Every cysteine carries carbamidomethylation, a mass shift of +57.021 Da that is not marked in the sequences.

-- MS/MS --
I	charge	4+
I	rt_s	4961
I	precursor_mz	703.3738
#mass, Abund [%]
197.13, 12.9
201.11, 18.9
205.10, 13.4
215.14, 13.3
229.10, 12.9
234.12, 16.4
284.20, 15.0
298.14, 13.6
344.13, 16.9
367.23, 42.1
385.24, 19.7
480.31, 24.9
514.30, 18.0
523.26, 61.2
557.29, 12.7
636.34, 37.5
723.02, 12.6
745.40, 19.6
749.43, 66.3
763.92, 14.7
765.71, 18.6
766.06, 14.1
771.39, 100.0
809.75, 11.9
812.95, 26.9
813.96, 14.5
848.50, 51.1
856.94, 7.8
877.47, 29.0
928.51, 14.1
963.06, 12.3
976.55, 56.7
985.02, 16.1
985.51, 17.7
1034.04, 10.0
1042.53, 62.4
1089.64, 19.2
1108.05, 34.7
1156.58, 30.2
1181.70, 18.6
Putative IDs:
1) GLLTIPMDNTEVAQWLRENPRLDK picked at isotope +1 | 0.90
Elemental formula: C123H201N35O38S
Share of listed intensity explained: 48%
Bond coverage: 8 of 23
Protein: Golgi-specific brefeldin A-resistance guanine nucleotide exchange factor 1 (GBF1, Q92538)
Organism: Homo sapiens
Observed mass: 2809.466 Da (M+1 peak)
Order not shown by the fragments: G1-L3, N9-T10, V12-K24
Marked peaks: y13^2 at 812.95, y14^2 at 877.47, y16^2 at 985.02, y17^2 at 1042.53, y18^2 at 1108.05, y19^2 at 1156.58, y19^3 at 771.39, b3 at 284.20, b4 at 385.24, y4-17 at 514.30, b4-18 at 367.23, b5-18 at 480.31, internal LT-18 at 197.13, internal PM-28 at 201.11, internal LT at 215.14, internal PM at 229.10, internal PMD at 344.13

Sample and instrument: organism=Homo sapiens. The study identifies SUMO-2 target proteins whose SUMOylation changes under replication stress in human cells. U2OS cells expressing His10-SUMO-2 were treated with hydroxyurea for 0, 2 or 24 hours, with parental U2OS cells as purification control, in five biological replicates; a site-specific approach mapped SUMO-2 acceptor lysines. Conditions of this sample: strain: U2OS; treatment: hydroxyurea; time: 2 h; extract: His10-SUMO-2 conjugate purification (denaturing). Cleaved with trypsin. Fragmentation by HCD.